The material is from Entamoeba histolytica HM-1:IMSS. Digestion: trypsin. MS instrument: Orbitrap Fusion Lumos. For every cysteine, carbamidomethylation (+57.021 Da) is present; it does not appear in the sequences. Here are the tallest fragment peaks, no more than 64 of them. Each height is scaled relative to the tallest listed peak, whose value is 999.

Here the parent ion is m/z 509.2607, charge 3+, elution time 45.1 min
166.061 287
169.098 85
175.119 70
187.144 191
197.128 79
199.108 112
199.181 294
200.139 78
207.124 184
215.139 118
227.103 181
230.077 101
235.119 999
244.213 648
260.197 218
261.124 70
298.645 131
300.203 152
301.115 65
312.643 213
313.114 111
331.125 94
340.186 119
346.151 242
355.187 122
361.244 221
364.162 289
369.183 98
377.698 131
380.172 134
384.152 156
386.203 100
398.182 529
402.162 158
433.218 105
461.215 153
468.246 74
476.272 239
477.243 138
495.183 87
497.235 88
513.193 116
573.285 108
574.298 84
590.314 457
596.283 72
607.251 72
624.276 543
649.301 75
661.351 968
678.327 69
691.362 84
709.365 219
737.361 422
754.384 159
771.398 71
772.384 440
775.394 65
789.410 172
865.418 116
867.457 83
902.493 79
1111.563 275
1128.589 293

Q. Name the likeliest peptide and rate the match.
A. YPHPELQANDTIK
Probability correct: 99%

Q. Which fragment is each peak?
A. 187.144: internal-TI-CO, 197.128: internal-TI-H2O, 199.108: internal-PE-CO, 207.124: internal-PH-CO, 215.139: internal-TI, 227.103: internal-PE, 230.077: internal-ND, 235.119: internal-PH, 260.197: y2, 261.124: b2, 301.115: internal-AND, 312.643: b5++, 313.114: internal-NDT-H2O, 331.125: internal-NDT, 340.186: internal-PEL, 346.151: internal-HPE-H2O, 361.244: y3, 364.162: internal-HPE, 369.183: b6++, 380.172: b3-H2O, 386.203: y7-H2O++, 398.182: b3, 402.162: internal-ANDT, 433.218: b7++, 461.215: internal-PHPE, 468.246: internal-PELQ, 476.272: y4, 477.243: internal-HPEL, 573.285: y5-NH3, 574.298: internal-PHPEL, 590.314: y5, 596.283: a5, 624.276: b5, 661.351: y6, 709.365: a6, 737.361: b6, 771.398: y7-H2O, 772.384: y7-NH3, 789.410: y7, 865.418: b7, 902.493: y8, 1111.563: y10-NH3, 1128.589: y10

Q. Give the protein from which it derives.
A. 40S ribosomal protein S4, putative (EHI_003940, C4LYF4), residues 149 to 161 (shared; other genes: 2).

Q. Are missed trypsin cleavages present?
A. Zero missed sites.